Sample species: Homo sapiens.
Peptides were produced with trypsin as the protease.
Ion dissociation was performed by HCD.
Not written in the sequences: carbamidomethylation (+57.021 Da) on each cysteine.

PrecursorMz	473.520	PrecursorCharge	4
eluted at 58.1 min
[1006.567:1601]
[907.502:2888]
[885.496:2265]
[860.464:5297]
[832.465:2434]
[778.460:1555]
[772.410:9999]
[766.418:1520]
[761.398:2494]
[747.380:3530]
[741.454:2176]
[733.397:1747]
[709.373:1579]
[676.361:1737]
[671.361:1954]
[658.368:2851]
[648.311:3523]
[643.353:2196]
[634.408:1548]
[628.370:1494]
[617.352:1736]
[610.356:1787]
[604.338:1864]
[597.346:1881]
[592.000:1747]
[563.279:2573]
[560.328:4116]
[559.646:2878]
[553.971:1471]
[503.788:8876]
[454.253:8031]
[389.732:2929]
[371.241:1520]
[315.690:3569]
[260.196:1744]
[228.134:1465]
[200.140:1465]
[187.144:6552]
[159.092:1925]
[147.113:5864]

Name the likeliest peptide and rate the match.
TLRTWNLVEGRSAFIK (prob. 99%)

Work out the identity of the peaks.
mz,ion
147.113,y1
159.092,imm(W)
187.144,a2
228.134,b4-NH3²⁺
260.196,y2
371.241,b3
389.732,y7²⁺
454.253,y8²⁺
503.788,y9²⁺
559.646,y14³⁺
560.328,y10²⁺
597.346,y15³⁺
617.352,y11²⁺
658.368,b5
772.410,b6
778.460,y7
885.496,b7
907.502,y8
1006.567,y9

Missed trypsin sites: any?
n = 2; after R3 and R11.